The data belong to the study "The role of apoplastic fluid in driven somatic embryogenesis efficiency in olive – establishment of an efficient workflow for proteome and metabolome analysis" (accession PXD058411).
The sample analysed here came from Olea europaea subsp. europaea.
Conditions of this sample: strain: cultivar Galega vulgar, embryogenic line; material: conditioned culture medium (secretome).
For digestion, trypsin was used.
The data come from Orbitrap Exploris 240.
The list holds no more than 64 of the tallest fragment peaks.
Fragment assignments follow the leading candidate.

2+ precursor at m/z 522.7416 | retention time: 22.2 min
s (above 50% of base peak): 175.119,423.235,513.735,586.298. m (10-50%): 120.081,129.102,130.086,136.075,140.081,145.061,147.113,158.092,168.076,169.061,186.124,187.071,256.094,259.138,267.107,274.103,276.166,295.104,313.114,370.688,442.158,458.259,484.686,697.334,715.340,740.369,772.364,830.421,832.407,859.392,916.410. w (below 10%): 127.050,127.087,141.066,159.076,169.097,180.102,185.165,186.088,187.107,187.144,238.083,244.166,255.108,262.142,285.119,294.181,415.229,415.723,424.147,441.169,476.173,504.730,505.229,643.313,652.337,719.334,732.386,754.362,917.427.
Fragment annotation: 586.298 y4, 513.735 p-H2O²⁺, 423.235 y3, 175.119 y1, 859.392 y7, 772.364 y6, 120.081 imm(F), 916.410 y8, 276.166 y2, 136.075 imm(Y), 168.076 b2-H2O, 715.340 y5, 187.071 internal GE, 274.103 internal SGE, 169.061 b2-NH3, 697.334 y5-H2O, 158.092 a2, 256.094 b3-NH3, 313.114 b4-NH3, 145.061 internal GS, 259.138 y2-NH3, 442.158 b5-NH3, 186.088 b2, 441.169 b5-H2O, 127.050 internal GS-H2O, 255.108 b3-H2O, 159.076 internal GE-CO
Best candidate: QGSGEYFTR 99%
Mods: none | Formula: C45H65N13O16 | Error: +1.4 ppm | Observed mass: 1043.469 Da | Order taken from the database: none